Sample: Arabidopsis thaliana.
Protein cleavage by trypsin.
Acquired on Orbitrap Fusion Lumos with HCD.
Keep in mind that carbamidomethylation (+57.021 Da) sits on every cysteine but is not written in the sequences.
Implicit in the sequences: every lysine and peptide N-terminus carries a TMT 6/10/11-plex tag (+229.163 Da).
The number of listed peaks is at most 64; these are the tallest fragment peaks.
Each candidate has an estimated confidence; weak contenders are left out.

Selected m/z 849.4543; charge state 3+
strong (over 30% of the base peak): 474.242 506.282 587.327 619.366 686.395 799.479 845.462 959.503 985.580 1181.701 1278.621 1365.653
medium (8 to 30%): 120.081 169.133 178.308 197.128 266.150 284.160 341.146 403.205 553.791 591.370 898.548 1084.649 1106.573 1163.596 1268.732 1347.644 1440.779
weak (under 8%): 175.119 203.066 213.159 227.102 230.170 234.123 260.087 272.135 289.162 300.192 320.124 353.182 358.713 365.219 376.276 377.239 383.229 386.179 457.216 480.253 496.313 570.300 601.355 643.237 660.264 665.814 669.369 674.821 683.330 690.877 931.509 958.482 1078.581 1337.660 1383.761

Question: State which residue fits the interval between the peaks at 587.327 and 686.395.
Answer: That is a gap of 99.068, so it matches valine (V) (residue mass 99.068).

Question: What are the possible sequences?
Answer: FELPENFGDSPVSVIVLANNR (confident, 99%)

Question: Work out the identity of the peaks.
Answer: 619.37 -> b3, 985.58 -> y9, 799.48 -> y7, 959.50 -> b6, 686.40 -> y6, 1181.70 -> y11, 506.28 -> b2, 845.46 -> b5, 1365.65 -> b10, 587.33 -> y5, 474.24 -> y4, 1278.62 -> b9, 120.08 -> imm F, 266.15 -> int SPV-H2O, 898.55 -> y8, 169.13 -> int PV-CO, 1106.57 -> b7, 403.21 -> y3, 1084.65 -> y10, 1347.64 -> b10-H2O, 341.15 -> int PEN, 284.16 -> int SPV, 1268.73 -> y12, 197.13 -> int PV, 1440.78 -> y14, 591.37 -> a3, 1163.60 -> b8, 175.12 -> y1, 230.17 -> intact tag, 383.23 -> int PVSV, 931.51 -> a6, 377.24 -> b1, 386.18 -> y3-NH3, 660.26 -> int PENFGD, 1383.76 -> y13, 260.09 -> int GDS, 227.10 -> int PE, 272.14 -> y2-NH3, 1337.66 -> a10, 320.12 -> int FGD, 570.30 -> y5-NH3, 213.16 -> int VI, 203.07 -> int DS, 1078.58 -> a7, 496.31 -> int PVSVI, 289.16 -> y2, 669.37 -> y6-NH3, 457.22 -> y4-NH3, 300.19 -> int SVI, 601.36 -> b3-H2O

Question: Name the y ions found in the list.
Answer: y1, y2, y3, y4, y5, y6, y7, y8, y9, y10, y11, y12, y13 and y14.

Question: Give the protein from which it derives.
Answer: Leucine-rich repeat extensin-like protein 3 (LRX3, Q9T0K5), residues 223 to 243; the same sequence is also encoded elsewhere (other genes: 3).

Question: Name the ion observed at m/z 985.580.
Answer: m/z 985.580 is assigned as y9, that is, the last 9 residues (SVIVLANNR), charge 1+.